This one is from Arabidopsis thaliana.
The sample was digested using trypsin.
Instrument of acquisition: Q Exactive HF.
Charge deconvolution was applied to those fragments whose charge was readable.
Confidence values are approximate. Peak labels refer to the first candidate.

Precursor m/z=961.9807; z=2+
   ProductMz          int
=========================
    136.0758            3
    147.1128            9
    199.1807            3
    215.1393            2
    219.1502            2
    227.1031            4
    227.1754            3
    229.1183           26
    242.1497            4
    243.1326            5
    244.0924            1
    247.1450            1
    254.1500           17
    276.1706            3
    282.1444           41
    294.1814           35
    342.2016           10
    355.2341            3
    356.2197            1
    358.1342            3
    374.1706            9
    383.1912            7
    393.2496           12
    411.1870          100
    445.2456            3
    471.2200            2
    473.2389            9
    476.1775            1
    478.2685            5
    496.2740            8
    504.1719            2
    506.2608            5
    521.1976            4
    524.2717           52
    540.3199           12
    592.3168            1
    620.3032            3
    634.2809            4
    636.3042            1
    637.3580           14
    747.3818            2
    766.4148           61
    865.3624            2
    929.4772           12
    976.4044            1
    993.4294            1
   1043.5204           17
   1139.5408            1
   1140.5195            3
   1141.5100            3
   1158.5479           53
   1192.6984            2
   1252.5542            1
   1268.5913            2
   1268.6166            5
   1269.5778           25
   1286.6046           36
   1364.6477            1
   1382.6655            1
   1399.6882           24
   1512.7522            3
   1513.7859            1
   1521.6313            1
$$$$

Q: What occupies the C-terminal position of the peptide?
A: Lysine, K.

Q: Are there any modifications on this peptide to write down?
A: Yes. What should be reported: cyclisation to pyroglutamate on the N-terminus.

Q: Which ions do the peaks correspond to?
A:
m/z 147.1128: y1+
m/z 294.1814: y2+
m/z 393.2496: y3+
m/z 540.3199: y4+
m/z 766.4148: y6+
m/z 929.4772: y7+
m/z 1043.5204: y8+
m/z 1158.5479: y9+
m/z 1286.6046: y10+
m/z 1399.6882: y11+
m/z 282.1444: b3+
m/z 411.1870: b4+
m/z 524.2717: b5+
m/z 637.3580: b6+
m/z 276.1706: y2-H2O+
m/z 1141.5100: y9-NH3+
m/z 1268.5913: y10-H2O+
m/z 1269.5778: y10-NH3+
m/z 1382.6655: y11-NH3+
m/z 506.2608: b5-H2O+
m/z 1139.5408: b10-H2O+
m/z 1140.5195: b10-NH3+
m/z 254.1500: a3+
m/z 383.1912: a4+
m/z 496.2740: a5+
m/z 199.1807: internal LL-CO
m/z 215.1393: internal EL-CO
m/z 219.1502: internal FV-CO
m/z 227.1031: internal PE
m/z 227.1754: internal LL
m/z 229.1183: internal VE
m/z 242.1497: internal LQ
m/z 243.1326: internal EL
m/z 244.0924: internal QD
m/z 247.1450: internal FV
m/z 342.2016: internal VEL
m/z 355.2341: internal LLQ
m/z 356.2197: internal ELL
m/z 358.1342: internal QDN
m/z 374.1706: internal PEF
m/z 471.2200: internal LQDN
m/z 473.2389: internal PEFV
m/z 521.1976: internal QDNY
m/z 136.0758: Y immonium

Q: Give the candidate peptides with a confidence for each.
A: (-17.03)-QAVELLQDNYPEFVFK, probability 99%

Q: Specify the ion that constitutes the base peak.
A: Peak at m/z 411.1870, assigned b4+: the first 4 residues (QAVE), charge 1+.

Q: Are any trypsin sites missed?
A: No.